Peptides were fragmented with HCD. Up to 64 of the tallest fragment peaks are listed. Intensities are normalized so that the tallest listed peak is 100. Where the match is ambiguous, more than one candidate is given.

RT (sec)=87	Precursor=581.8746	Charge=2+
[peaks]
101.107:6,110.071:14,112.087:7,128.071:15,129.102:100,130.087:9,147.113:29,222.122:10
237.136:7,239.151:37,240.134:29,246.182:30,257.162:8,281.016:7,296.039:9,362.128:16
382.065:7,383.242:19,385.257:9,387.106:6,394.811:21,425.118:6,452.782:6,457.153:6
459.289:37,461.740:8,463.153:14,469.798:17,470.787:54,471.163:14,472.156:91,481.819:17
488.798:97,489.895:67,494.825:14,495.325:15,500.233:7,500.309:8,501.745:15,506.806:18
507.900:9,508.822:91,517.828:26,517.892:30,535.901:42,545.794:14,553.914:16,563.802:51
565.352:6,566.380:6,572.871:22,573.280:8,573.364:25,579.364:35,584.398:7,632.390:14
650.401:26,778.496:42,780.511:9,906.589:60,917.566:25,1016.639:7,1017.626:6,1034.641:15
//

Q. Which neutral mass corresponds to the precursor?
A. Using (m/z − 1.00728) × 2, the mass is 1161.735 Da.

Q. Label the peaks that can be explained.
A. 147.113 (y1), 246.182 (y2), 383.242 (y3), 579.364 (y5), 650.401 (y6), 778.496 (y7), 906.589 (y8), 1034.641 (y9), 517.828 (y9^2), 257.162 (b2), 385.257 (b3), 780.511 (b7), 917.566 (b8), 459.289 (b8^2), 1016.639 (b9), 508.822 (b9^2), 129.102 (y1-18), 130.087 (y1-17), 1017.626 (y9-17), 239.151 (b2-18), 240.134 (b2-17), 566.380 (b5-18), 500.309 (b9-17^2), 101.107 (a1), 572.871 (prec-18^2), 573.364 (prec-17^2), 237.136 (internal VH), 110.071 (imm(H))

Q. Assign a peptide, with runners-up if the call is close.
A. KQKKAPVHVK
Confidence: confident, 99%